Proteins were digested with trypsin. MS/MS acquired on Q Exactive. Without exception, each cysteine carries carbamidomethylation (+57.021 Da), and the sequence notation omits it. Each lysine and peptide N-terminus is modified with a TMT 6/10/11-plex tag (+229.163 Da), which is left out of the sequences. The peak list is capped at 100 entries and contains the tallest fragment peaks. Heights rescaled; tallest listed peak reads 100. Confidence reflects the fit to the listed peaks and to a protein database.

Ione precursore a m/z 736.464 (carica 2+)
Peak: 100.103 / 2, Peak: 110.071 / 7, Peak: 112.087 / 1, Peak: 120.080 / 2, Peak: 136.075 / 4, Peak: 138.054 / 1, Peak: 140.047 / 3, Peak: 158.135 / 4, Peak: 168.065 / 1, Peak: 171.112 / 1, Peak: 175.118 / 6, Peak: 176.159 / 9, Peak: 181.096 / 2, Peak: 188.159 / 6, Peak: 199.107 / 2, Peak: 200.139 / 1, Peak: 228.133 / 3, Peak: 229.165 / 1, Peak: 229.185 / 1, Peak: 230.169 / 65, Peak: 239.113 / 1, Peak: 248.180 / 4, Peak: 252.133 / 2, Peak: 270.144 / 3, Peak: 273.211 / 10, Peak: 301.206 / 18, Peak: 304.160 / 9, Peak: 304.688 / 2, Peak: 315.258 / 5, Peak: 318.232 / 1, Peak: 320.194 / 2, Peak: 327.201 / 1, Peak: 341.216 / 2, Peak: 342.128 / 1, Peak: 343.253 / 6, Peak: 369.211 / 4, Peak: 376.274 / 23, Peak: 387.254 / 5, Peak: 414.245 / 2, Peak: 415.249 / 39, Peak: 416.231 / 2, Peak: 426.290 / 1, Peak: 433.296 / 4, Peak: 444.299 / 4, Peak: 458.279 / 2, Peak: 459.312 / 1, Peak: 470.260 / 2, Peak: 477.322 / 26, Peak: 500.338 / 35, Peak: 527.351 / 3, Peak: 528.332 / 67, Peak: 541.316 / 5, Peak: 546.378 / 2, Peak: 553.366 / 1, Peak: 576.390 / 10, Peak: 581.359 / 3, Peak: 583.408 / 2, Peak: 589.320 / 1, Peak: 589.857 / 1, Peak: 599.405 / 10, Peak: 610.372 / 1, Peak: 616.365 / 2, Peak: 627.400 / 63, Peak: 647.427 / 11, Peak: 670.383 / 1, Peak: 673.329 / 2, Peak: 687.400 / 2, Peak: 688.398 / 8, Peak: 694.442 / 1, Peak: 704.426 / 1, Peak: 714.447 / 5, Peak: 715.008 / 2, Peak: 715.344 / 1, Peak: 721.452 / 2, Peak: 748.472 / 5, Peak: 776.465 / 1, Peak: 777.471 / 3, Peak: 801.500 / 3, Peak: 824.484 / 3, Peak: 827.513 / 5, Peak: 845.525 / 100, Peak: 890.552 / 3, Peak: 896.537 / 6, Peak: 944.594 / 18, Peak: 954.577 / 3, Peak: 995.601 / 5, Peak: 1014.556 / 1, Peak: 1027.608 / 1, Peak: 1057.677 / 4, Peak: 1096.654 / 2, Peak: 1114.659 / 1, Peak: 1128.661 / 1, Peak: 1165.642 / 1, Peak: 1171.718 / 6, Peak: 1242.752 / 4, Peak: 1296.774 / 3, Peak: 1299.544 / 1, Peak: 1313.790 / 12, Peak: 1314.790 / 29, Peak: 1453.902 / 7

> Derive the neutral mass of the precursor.
Mass (neutral) 1470.913 Da, computed as (m/z − 1.00728) × 2.

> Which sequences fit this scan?
ANIVPTAVTK [0.99]

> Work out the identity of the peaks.
* 845.525 = y(6)
* 528.332 = b(3)
* 230.169 = whole tag
* 627.400 = b(4)
* 415.249 = b(2)
* 500.338 = a(3)
* 477.322 = y(2)
* 376.274 = y(1)
* 944.594 = y(7)
* 301.206 = b(1)
* 647.427 = y(4)
* 576.390 = y(3)
* 599.405 = a(4)
* 273.211 = a(1)
* 1171.718 = y(9)
* 896.537 = b(7)
* 748.472 = y(5)
* 995.601 = b(8)
* 827.513 = y(6)-18
* 387.254 = a(2)
* 369.211 = int(VPTA)
* 1057.677 = y(8)
* 270.144 = int(PTA)
* 228.133 = int(NI)
* 1096.654 = b(9)
* 252.133 = int(PTA-18)
* 199.107 = int(PT)
* 181.096 = int(PT-18)
* 470.260 = int(PTAVT)
* 200.139 = int(NI-28)
* 171.112 = int(AV)
* 327.201 = int(NIV)
* 610.372 = b(4)-17
* 459.312 = y(2)-18